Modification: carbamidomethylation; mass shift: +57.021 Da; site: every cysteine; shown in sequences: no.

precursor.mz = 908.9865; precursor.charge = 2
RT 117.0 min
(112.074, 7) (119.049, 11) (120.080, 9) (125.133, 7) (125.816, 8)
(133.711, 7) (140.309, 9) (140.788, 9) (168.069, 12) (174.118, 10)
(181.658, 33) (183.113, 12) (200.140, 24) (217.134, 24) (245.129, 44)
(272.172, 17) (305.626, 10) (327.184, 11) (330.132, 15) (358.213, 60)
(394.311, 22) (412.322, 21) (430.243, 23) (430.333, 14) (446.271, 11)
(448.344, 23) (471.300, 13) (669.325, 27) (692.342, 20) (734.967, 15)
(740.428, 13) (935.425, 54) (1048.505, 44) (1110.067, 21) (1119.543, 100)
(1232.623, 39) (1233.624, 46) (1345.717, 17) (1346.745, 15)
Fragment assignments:
272.172	y2 +PR
430.243	y4 +SA
692.342	y6 +FD
935.425	y8 +NE
1048.505	y9 +I
1119.543	y10 +A
1232.623	y11 +I
1345.717	y12 +L
200.140	a2
358.213	int. LPF
471.300	int. LPFL
120.080	imm F
1233.624	y11 iso1
Best hit: NLPFLIAINEFDSAPR
Confidence in the match: 0.99
Modified residues: none | Chemical formula: C84H129N21O24 | Error: +3.6 ppm | Matched intensity: 53% | Bond coverage: 8 of 15 | From protein: Probable ATP/GTP-binding protein (Rv3362c, O50391) | Species: Mycobacterium tuberculosis | Precursor neutral mass: 1815.958 Da

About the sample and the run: The sample originates from Mycobacterium tuberculosis H37Rv. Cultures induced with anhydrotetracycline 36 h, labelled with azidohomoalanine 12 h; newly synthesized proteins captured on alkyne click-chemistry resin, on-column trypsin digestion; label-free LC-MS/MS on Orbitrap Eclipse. Cleavage enzyme: trypsin. Instrument of acquisition: Orbitrap Eclipse.